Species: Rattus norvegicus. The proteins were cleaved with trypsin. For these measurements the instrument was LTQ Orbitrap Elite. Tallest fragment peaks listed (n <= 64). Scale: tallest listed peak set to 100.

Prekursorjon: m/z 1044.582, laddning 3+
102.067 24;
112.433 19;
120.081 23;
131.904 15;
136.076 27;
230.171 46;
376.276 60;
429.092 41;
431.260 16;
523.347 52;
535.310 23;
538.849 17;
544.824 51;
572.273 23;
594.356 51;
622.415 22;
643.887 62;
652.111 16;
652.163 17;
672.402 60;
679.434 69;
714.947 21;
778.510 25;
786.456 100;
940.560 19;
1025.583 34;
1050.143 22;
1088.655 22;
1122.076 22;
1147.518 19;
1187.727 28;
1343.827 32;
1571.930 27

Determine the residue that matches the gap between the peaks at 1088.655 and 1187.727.
The spacing of 99.072 matches valine (V), whose residue mass is 99.068.

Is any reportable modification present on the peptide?
Yes, namely a TMT 6/10/11-plex tag on the N-terminus, a TMT 6/10/11-plex tag on K1, carbamidomethylation on C18 and a TMT 6/10/11-plex tag on K23.

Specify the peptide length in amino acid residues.
Residue count: 23.

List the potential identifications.
[+229.1629]-K[+229.1629]EDVGTVVGIDLGTTYSC[+57.0215]VGVFK[+229.1629] - 99%

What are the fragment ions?
120.081 = Imm-F | 136.076 = Imm-Y | 230.171 = cleaved tag | 376.276 = y1 | 523.347 = y2 | 544.824 = b6++ | 594.356 = b7++ | 622.415 = y3 | 643.887 = b8++ | 672.402 = b9++ | 679.434 = y4 | 778.510 = y5 | 786.456 = b11++ | 1025.583 = y7 | 1088.655 = b6 | 1187.727 = b7 | 1571.930 = b11